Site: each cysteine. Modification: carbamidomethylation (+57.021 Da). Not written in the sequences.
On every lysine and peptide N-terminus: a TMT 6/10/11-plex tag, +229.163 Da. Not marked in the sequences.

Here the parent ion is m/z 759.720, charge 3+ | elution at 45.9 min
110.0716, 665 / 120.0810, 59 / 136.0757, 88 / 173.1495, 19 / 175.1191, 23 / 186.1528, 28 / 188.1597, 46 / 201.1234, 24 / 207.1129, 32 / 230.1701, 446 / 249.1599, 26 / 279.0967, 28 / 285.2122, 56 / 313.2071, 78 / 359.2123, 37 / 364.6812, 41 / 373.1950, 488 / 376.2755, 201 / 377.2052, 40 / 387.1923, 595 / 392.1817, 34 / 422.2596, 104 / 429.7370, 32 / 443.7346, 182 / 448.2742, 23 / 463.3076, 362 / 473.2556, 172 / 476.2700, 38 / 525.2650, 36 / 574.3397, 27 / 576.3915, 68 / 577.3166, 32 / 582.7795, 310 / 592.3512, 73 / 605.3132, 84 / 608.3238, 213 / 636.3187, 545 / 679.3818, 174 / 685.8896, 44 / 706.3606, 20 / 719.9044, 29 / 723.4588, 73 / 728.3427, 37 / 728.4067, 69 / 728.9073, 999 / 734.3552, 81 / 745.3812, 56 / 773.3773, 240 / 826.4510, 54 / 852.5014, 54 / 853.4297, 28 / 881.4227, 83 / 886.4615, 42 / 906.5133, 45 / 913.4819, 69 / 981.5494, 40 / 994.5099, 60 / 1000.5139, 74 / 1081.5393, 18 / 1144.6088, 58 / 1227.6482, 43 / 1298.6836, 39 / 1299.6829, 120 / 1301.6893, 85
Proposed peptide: ENYHIYDISSFSESK (99%)
Mods: only the fixed ones | Theoretical neutral mass: 2276.1367 Da | Matched intensity: 59% | Cleavages seen: 14 of 14 | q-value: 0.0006 | Source protein: 1-phosphatidylinositol 4,5-bisphosphate phosphodiesterase delta-4 (Plcd4, Q8K3R3) | Protein positions: 558-572
Ion assignments: 376.2755 y1, 463.3076 y2, 592.3512 y3, 679.3818 y4, 826.4510 y5, 913.4819 y6, 1000.5139 y7, 359.2123 b1, 473.2556 b2, 636.3187 b3, 773.3773 b4, 387.1923 b4²⁺, 886.4615 b5, 443.7346 b5²⁺, 525.2650 b6²⁺, 582.7795 b7²⁺, 574.3397 y3-H2O, 608.3238 a3, 745.3812 a4, 201.1234 IS internal, 279.0967 YD internal, 392.1817 IYD internal, 110.0716 H immonium, 120.0810 F immonium, 136.0757 Y immonium, 230.1701 tag ion

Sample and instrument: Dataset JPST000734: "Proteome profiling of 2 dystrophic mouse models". Organism(s): Mus musculus. Recorded for this sample: strain: C57BL/6 background; material: tibialis anterior muscle; health: mixed: healthy and Duchenne muscular dystrophy models; multiplexed genotypes: wild type, mdx, mdx52 (3 mice each); fraction: IEF fraction 53. Cleavage enzyme: trypsin. For these measurements the instrument was Q Exactive and fragmentation was done by HCD.